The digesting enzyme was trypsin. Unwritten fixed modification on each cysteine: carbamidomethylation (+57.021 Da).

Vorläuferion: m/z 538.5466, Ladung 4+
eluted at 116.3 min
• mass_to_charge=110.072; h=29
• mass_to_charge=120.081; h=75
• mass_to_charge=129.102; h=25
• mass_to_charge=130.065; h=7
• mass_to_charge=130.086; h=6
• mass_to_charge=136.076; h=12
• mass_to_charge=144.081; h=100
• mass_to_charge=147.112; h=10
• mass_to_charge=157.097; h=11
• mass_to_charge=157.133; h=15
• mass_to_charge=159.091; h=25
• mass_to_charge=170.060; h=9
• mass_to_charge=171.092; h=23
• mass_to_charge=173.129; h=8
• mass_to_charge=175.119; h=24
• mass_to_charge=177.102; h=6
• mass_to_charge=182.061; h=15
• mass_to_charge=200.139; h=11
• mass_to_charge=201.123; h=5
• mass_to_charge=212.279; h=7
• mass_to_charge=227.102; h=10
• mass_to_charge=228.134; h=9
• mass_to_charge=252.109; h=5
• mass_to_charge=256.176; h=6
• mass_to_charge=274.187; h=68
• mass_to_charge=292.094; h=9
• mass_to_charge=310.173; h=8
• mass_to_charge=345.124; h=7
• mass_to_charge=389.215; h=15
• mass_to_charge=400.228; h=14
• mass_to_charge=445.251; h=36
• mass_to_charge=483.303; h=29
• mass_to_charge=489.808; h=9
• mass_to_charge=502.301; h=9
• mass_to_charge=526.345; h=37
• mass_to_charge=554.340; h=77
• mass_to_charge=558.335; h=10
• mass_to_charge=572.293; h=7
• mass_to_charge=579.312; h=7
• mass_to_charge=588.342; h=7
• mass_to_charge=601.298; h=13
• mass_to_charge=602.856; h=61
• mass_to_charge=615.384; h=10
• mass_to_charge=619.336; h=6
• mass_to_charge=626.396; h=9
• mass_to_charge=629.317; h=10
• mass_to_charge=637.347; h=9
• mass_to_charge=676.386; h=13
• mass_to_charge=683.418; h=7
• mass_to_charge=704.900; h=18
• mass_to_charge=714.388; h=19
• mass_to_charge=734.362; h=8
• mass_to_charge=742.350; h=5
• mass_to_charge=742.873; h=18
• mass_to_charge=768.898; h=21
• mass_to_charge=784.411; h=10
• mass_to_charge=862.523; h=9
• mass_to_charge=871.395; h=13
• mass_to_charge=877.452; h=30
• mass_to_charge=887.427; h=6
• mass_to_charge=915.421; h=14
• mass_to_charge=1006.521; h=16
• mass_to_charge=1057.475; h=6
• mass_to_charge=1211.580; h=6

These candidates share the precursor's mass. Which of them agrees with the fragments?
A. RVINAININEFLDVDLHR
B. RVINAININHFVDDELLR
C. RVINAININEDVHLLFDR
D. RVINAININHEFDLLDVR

RVINAININHEFDLLDVR (D). b and y ion matches: 7 for A, 8 for B, 7 for C and 13 for D.

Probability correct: 0.99
What each peak is: 110.072 is Imm-H, 120.081 is b2-NH3²⁺, 175.119 is y1, 256.176 is b2, 274.187 is y2, 389.215 is y3, 483.303 is b4, 502.301 is y4, 526.345 is a5, 554.340 is b5, 572.293 is y9²⁺, 615.384 is y5, 629.317 is y10²⁺, 734.362 is y12-NH3²⁺, 742.873 is y12²⁺, 768.898 is b13²⁺, 1006.521 is y8